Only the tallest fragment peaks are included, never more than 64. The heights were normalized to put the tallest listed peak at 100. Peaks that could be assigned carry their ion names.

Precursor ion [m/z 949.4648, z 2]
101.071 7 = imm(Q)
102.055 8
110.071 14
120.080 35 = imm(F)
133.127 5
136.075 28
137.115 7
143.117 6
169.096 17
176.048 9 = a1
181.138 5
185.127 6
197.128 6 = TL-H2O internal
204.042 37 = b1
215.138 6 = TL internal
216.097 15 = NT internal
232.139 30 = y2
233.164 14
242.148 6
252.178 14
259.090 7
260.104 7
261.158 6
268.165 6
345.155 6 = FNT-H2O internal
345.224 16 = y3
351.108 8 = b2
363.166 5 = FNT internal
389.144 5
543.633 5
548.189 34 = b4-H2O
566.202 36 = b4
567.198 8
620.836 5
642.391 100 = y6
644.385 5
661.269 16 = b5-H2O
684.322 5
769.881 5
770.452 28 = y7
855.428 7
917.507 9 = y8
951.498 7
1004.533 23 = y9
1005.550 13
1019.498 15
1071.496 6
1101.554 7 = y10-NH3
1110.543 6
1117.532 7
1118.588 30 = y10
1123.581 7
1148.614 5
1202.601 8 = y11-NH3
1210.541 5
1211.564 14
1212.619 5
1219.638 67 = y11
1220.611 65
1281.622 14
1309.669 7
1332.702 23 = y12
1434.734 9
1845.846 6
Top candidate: [Carbamyl]-C[Carbamidomethyl]FNTLTNSFQPSLLGR [secure]
Monoisotopic mass: 1896.9152 Da
Backbone bonds with an ion: 11 of 15
Precursor neutral mass: 1896.915 Da
Order not shown by the fragments: N3-T4, P11-L13, G15-R16

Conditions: Origin (species): Homo sapiens. Sample details: extract: whole proteome; method: triplex SILAC (light/medium/heavy), basic reversed-phase fractionation, Q Exactive; silac mix: light lenalidomide 1 uM, medium lenalidomide 10 uM, heavy DMSO; fraction: 23. The protease used was trypsin. Note that fragmentation was by HCD.